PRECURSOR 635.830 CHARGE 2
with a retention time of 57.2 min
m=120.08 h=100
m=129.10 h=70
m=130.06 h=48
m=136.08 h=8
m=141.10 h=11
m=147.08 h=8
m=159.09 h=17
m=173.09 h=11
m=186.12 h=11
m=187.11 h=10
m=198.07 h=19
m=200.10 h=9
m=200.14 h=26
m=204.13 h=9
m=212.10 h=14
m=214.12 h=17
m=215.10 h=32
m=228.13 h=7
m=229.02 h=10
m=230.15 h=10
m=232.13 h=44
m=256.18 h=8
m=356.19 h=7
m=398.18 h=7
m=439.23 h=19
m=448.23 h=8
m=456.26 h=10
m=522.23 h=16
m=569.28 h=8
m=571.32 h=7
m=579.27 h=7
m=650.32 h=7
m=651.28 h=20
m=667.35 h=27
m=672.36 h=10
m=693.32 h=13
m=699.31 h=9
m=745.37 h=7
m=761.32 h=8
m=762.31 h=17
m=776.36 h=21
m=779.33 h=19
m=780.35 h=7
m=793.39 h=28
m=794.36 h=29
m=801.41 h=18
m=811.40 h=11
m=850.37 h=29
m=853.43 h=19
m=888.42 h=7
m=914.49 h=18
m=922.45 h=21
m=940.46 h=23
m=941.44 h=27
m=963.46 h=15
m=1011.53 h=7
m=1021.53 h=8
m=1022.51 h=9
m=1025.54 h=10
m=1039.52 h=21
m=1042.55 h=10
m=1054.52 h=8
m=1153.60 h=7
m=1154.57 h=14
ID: KNVNPNWSVNV
How sure: 99%
Other contenders: none
Intensity explained: 27%; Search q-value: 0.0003; Neutral mass: 1269.645 Da
Annotated peaks:
232.13  y(2)
456.26  b(4)
667.35  b(6)
853.43  b(7)
940.46  b(8)
1039.52  b(9)
214.12  y(2)-H2O
215.10  y(2)-NH3
439.23  b(4)-NH3
650.32  b(6)-NH3
922.45  b(8)-H2O
1021.53  b(9)-H2O
1022.51  b(9)-NH3
1011.53  a(9)
398.18  PNW internal
159.09  Imm-W
Likely co-fragmented peptide: KTSDFNTFLAQEGC[Carbamidomethyl]TKG, charge 3, m/z 635.30; its peaks: y(2) 204.13, b(2) 230.15, y(5) 522.23, y(6) 651.28, b(6) 693.32, y(7) 779.33, b(7) 794.36, y(8) 850.37, y(9) 963.46, b(9) 1054.52

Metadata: In terms of species, the sample is from Homo sapiens. Recorded for this sample: material: frontal cortex; clinical group: Alzheimer's disease. The proteins underwent Lys-N digestion. How were the spectra acquired? On Orbitrap Eclipse, using HCD.